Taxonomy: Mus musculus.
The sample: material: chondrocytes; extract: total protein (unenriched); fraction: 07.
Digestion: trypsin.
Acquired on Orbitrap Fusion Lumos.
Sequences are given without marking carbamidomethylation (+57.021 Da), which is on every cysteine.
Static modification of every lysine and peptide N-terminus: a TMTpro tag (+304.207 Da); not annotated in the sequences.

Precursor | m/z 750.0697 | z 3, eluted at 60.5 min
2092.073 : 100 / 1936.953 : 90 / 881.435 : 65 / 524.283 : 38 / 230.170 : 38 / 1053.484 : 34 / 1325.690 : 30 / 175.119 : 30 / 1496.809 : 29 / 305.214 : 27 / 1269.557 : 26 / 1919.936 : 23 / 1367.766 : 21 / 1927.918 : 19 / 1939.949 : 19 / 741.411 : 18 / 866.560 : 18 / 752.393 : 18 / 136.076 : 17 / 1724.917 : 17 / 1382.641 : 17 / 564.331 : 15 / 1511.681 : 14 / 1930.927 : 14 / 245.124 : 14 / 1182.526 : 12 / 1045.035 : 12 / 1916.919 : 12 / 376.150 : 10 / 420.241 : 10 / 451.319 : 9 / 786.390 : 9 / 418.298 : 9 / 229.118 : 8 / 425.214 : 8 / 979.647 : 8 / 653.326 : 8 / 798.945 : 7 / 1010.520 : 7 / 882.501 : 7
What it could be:
* KEISEGDEVEVYSR 99%
Modifications: only the fixed ones | Formula: C85[13C]14H160N20[15N]4O34 | Monoisotopic mass: 2247.1880 Da | Precursor mass error: -0.3 ppm | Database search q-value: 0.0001 | Protein match: RNA-binding protein FXR1 (Fxr1, Q61584) | Organism: Mus musculus | Observed mass: 2247.187 Da | Stretches of unproven order: G6-D7, Y12-S13
Ions assigned: {"175.119": "y1", "425.214": "y3", "524.283": "y4", "653.326": "y5", "752.393": "y6", "881.435": "y7", "1053.484": "y9", "1182.526": "y10", "1269.557": "y11", "1382.641": "y12", "1511.681": "y13", "866.560": "b2", "979.647": "b3", "1367.766": "b7", "1496.809": "b8", "1724.917": "b10", "245.124": "y2-NH3", "229.118": "EV internal", "136.076": "imm Y", "305.214": "tag ion"}